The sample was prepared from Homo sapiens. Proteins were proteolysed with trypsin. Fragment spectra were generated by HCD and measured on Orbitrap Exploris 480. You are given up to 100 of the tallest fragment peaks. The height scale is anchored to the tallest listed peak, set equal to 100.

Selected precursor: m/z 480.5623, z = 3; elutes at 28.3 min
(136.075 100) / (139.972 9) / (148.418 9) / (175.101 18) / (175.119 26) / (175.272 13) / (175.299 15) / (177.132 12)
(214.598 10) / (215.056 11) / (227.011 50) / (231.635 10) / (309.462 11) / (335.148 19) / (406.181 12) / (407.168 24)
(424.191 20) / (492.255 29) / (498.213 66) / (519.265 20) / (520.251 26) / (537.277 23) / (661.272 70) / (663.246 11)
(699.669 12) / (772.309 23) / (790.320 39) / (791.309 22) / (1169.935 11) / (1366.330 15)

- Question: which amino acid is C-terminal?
  The residue is arginine (R).

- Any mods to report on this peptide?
  Yes, it carries carbamidomethylation on C10.

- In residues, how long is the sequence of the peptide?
  The peptide is 11 residues long.

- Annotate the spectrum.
  175.119 -> y1 +R, 335.148 -> y2 +C[Carbamidomethyl], 498.213 -> y3 +Y, 661.272 -> y4 +Y, 790.320 -> y5 +E, 424.191 -> b4, 537.277 -> b5 +I, 772.309 -> y5-H2O, 406.181 -> b4-H2O, 407.168 -> b4-NH3, 519.265 -> b5-H2O, 520.251 -> b5-NH3, 136.075 -> immonium Y

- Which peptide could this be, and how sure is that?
  QTHGILEYYC[Carbamidomethyl]R [99%]

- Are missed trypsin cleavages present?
  Missed cleavages: none.